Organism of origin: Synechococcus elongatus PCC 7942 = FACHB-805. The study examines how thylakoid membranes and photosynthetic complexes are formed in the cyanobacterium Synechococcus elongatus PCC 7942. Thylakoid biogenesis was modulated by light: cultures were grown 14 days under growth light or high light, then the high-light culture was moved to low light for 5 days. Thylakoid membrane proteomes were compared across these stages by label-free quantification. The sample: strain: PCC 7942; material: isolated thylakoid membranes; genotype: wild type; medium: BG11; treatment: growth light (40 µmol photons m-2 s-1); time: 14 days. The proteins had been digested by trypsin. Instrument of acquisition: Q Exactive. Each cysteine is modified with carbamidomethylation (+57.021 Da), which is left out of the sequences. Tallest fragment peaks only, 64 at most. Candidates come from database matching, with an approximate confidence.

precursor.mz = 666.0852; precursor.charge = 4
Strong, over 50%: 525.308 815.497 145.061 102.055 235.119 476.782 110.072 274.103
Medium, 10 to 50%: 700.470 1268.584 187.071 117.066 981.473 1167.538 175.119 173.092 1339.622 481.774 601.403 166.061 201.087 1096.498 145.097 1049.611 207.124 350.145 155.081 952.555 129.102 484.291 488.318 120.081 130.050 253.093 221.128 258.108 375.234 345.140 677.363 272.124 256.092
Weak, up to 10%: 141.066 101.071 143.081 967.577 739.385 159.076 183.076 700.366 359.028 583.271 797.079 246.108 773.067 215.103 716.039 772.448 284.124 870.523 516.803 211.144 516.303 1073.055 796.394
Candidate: SGEATADGQGRPLEQDPHDVLLSLR
Probability correct: 0.99
PTMs: none
Elemental formula: C111H181N35O41
Calculated monoisotopic mass: 2660.3154 Da
Bond coverage: 14 of 24
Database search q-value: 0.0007
Source protein: Uncharacterized protein (Synpcc7942_0013, Q31SC4)
Peptide ends: one end was not made by the enzyme
Order not shown by the fragments: S1-G2, G8-D16, S23-L24
Marked peaks:
101.071: Imm-Q
102.055: Imm-E
110.072: Imm-H
117.066: a2
145.061: b2
145.097: internal AT-CO
155.081: internal AT-H2O
159.076: internal GE-CO
173.092: internal AT
175.119: y1
183.076: internal EA-H2O
187.071: internal GE
201.087: internal EA
207.124: internal PH-CO
211.144: internal PL
215.103: internal DV
235.119: internal PH
246.108: a3
253.093: internal HD
256.092: b3-H2O
258.108: internal EQ
274.103: b3
345.140: b4
350.145: internal DPH
375.234: y3
476.782: y8²⁺
488.318: y4
516.303: y9-H2O²⁺
516.803: y9-H2O²⁺ M+1
525.308: y9²⁺
583.271: internal PLEQD
601.403: y5
677.363: y18³⁺
700.470: y6
739.385: y20³⁺
773.067: y21³⁺
815.497: y7
952.555: y8
1049.611: y9
1073.055: y19²⁺